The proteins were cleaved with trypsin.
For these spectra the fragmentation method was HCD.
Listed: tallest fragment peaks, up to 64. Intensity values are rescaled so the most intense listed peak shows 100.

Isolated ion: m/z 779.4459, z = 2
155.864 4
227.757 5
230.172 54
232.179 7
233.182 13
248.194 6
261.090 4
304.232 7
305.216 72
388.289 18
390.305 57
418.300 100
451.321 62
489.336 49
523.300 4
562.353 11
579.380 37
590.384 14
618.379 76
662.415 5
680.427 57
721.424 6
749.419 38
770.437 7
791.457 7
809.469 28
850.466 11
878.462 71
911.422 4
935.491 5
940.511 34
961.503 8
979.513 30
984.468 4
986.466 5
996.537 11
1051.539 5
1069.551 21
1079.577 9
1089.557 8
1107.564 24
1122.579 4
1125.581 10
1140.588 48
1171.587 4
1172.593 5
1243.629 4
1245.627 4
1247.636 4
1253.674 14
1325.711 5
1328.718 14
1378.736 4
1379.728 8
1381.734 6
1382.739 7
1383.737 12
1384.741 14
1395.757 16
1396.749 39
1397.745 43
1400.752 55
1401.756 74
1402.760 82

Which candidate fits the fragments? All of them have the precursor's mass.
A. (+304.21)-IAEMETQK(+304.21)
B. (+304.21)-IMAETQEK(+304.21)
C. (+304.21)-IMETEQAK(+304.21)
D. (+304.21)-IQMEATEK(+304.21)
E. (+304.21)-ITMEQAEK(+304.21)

Answer: A

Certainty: 0.99
Ions assigned:
* 451.321 = y1
* 579.380 = y2
* 680.427 = y3
* 809.469 = y4
* 940.511 = y5
* 1069.551 = y6
* 1140.588 = y7
* 418.300 = b1
* 489.336 = b2
* 618.379 = b3
* 749.419 = b4
* 878.462 = b5
* 979.513 = b6
* 1107.564 = b7
* 562.353 = y2-NH3
* 662.415 = y3-H2O
* 791.457 = y4-H2O
* 1051.539 = y6-H2O
* 1122.579 = y7-H2O
* 961.503 = b6-H2O
* 1089.557 = b7-H2O
* 390.305 = a1
* 590.384 = a3
* 721.424 = a4
* 850.466 = a5
* 1079.577 = a7
* 770.437 = prec-H2O^2
* 261.090 = internal EM
* 305.216 = whole tag